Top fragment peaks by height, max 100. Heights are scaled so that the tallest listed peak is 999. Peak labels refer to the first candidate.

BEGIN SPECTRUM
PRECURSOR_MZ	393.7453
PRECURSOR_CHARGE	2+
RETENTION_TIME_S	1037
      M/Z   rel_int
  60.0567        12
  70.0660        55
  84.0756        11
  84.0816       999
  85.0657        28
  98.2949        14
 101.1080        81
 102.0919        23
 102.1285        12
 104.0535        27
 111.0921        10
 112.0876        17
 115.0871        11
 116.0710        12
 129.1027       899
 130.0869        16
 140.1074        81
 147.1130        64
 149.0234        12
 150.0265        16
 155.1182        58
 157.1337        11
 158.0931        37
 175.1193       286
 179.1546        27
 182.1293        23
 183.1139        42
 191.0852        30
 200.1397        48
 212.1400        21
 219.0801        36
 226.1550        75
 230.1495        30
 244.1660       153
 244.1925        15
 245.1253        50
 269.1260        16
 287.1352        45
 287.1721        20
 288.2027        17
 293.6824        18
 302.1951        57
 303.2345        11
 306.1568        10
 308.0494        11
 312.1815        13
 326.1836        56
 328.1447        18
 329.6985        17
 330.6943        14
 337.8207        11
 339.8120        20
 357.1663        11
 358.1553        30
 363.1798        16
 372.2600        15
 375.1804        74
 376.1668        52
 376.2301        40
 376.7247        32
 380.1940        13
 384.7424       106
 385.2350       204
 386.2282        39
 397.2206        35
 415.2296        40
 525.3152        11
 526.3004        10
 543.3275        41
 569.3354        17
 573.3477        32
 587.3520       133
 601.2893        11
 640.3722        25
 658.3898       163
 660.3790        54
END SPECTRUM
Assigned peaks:
147.1130	y1
244.1660	y2
372.2600	y3
587.3520	y6
658.3898	y7
329.6985	y7++
200.1397	b2
415.2296	b5
543.3275	b6
640.3722	b7
129.1027	y1-H2O
130.0869	y1-NH3
226.1550	y2-H2O
182.1293	b2-H2O
183.1139	b2-NH3
397.2206	b5-H2O
525.3152	b6-H2O
526.3004	b6-NH3
312.1815	b7-NH3++
101.1080	a1
384.7424	p-H2O++
385.2350	p-NH3++
287.1352	internal AGGT
287.1721	internal GTK
70.0660	P immonium
84.0816	K-NH3 immonium
Interpretation: KAGGTKPK
Certainty: secure, 99%
Modifications: none
Chemical formula: C34H63N11O10
Calculated mass: 785.4759 Da
Matched intensity: 68%
Bonds covered: 5 of 7
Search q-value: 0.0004
From protein: Histone H1.2 (H1-2, P16403)
Neutral mass: 785.476 Da

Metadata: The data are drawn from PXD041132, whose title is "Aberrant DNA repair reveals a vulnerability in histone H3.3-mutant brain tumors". The sample material stems from Homo sapiens. Recorded for this sample: strain: U2OS; material: cells (histone gel bands from total extract). Proteins were cut into peptides with trypsin. Which instrument and fragmentation? Q Exactive HF and HCD.